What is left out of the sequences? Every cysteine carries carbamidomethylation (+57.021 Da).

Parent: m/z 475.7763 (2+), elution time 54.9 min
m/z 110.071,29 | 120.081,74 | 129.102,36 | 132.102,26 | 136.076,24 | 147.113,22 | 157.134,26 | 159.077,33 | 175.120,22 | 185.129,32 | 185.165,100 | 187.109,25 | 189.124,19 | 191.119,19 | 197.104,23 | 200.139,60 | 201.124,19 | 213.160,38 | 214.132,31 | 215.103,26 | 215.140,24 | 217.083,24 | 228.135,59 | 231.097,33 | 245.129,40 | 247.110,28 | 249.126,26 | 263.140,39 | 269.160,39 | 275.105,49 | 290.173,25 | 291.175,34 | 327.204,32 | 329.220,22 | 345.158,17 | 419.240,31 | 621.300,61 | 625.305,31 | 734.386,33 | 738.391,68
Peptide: LVLNNGAHL
Confidence: very strong, 99%
Modified residues: none
Calculated mass: 949.5345 Da
Error: +3.7 ppm
Intensity explained: 26%
Backbone bonds with an ion: 4 of 8
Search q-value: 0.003
Organism: Danio rerio
Measured neutral mass: 949.538 Da
Peptide ends: one end was not made by the enzyme
Order not shown by the fragments: L1-V2, N4-A7
Explained peaks:
mz,ion
132.10,y1
269.16,y2
625.31,y6
738.39,y7
213.16,b2
185.17,a2
327.20,internal VLN
110.07,immonium H

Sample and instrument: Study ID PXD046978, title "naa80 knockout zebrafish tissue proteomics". The sample under study is from Danio rerio. Conditions of this sample: material: gut; genotype: wild type. enzyme=trypsin. Acquired on Orbitrap Exploris 480 with HCD.